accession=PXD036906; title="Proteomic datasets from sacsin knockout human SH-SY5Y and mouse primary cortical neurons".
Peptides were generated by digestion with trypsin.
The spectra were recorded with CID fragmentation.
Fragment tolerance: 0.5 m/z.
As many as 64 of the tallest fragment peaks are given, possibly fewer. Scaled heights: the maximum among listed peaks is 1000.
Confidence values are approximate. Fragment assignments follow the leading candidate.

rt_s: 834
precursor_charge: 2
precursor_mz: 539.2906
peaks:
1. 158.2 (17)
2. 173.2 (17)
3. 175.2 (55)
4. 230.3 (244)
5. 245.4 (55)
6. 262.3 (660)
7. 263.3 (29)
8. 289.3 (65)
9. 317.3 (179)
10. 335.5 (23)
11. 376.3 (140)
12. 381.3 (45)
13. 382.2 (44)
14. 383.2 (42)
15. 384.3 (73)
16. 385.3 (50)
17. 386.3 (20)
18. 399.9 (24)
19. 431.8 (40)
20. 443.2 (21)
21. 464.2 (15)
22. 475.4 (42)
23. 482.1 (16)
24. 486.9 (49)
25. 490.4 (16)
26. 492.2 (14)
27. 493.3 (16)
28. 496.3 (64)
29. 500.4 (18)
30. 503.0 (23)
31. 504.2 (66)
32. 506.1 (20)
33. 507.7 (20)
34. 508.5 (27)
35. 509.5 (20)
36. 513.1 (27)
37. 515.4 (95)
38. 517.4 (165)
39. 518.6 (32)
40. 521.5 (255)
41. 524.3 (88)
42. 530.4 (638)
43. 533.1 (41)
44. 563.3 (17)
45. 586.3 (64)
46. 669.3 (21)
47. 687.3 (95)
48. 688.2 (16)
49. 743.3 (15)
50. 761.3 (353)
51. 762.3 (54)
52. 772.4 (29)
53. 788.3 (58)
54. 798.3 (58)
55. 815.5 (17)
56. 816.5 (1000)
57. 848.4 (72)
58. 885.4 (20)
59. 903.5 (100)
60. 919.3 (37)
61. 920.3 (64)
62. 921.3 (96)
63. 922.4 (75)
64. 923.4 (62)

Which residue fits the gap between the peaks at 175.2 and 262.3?
Gap: 87.1 | Match: serine (S) | Residue mass: 87.0

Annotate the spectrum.
175.2	y1+ +R
262.3	y2+ +S
761.3	y7+
381.3	y7++
317.3	b1+ +[TMT6plex]-S
515.4	b3+ +PT
586.3	b4+ +A
687.3	b5+ +T
816.5	b6+ +E
903.5	b7+ +S
669.3	b5-H2O+
289.3	a1+
530.4	p-H2O++
688.2	b5+ M+1
762.3	y7+ M+1

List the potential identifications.
[TMT6plex]-SPTATESR
Confidence: confident